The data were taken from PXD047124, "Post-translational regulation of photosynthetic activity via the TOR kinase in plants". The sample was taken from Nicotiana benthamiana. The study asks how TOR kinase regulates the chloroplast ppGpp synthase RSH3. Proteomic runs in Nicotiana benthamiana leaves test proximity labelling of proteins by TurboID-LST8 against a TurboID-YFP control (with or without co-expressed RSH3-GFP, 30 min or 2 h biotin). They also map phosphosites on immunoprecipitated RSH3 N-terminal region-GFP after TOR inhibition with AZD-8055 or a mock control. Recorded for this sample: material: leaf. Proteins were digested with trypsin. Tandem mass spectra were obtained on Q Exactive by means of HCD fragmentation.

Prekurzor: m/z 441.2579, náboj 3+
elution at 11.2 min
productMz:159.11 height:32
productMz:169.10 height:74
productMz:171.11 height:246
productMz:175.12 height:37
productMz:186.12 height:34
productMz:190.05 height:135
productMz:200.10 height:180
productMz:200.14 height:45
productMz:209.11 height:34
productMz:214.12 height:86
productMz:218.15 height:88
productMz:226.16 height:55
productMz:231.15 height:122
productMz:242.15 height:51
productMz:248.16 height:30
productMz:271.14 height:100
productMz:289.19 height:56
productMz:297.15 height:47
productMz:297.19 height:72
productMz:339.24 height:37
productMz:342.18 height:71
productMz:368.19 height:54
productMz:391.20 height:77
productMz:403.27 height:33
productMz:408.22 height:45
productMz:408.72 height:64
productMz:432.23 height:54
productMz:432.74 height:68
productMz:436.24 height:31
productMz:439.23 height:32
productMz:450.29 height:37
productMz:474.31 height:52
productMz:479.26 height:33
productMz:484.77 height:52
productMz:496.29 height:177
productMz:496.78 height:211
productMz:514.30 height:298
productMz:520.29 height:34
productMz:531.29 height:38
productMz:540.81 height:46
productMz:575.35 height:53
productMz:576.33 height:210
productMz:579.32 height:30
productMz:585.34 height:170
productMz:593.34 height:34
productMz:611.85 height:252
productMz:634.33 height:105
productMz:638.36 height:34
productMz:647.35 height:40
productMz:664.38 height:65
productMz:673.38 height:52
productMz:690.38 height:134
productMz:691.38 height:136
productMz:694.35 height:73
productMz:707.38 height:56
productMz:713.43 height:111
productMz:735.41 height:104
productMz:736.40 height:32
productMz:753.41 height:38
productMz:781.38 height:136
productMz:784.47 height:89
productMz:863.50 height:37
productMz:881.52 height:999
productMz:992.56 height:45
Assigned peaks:
- y2+, 218.15
- y3+, 289.19
- y5+, 514.30
- y6+, 585.34
- y7+, 713.43
- y8+, 784.47
- y9+, 881.52
- y11++, 540.81
- y12++, 576.33
- y13++, 611.85
- b2+, 171.11
- b3+, 242.15
- y2-H2O+, 200.14
- y10-NH3+, 992.56
- y10-NH3++, 496.78
- b6-H2O+, 520.29
- b13-H2O++, 579.32
- internal PA, 169.10
- internal AQ, 200.10
- internal AAA, 214.12
- internal AAQ, 271.14
- internal AQP, 297.15
- internal PAK, 297.19
- internal AAAQ, 342.18
- internal PAKAPQ, 593.34
Leading candidate: VAAAQPAKAPQAAK (99%)
Chemical formula: C58H100N18O17
Precursor mass error: +0.4 ppm
Matched intensity: 60%
Backbone bonds with an ion: 10 of 13
Observed mass: 1320.752 Da
Residues the ladder does not order: A4-Q5, P10-Q11, A13-K14